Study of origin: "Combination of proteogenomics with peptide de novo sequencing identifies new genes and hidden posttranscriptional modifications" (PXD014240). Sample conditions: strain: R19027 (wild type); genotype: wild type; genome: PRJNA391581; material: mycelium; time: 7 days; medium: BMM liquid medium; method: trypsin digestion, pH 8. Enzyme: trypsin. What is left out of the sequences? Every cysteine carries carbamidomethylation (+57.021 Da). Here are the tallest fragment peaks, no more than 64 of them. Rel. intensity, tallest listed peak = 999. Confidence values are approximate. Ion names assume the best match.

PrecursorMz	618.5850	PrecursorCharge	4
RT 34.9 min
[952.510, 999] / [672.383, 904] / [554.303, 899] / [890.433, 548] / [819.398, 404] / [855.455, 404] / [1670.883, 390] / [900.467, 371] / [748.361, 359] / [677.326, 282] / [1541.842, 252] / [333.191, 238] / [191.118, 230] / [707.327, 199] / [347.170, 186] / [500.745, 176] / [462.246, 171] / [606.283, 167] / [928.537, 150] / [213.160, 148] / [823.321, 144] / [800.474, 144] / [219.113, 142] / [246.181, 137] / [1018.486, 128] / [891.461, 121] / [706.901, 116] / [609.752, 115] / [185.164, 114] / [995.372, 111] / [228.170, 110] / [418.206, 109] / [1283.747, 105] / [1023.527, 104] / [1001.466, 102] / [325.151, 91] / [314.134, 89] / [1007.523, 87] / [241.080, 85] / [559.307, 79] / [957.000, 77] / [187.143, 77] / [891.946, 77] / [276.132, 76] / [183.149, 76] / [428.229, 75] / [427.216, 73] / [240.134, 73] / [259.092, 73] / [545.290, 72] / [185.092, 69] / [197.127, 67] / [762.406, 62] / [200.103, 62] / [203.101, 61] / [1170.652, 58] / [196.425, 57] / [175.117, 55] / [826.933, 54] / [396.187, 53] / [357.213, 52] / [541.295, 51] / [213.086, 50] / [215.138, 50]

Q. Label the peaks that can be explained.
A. 175.12 y1, 228.17 b2, 357.21 b3, 462.25 y3, 541.30 b5-H2O, 559.31 b5, 672.38 b6, 706.90 y11++, 762.41 y12-H2O++, 800.47 y6, 826.93 y13-H2O++, 891.46 b15-H2O++, 891.95 b15-NH3++, 900.47 b15++, 928.54 y7, 957.00 y15++, 1007.52 y16++, 1170.65 y9, 1283.75 y10, 1541.84 y12, 1670.88 y13

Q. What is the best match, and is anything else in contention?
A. VKETTIEEEELNKQKPIWTR
Certainty: 99%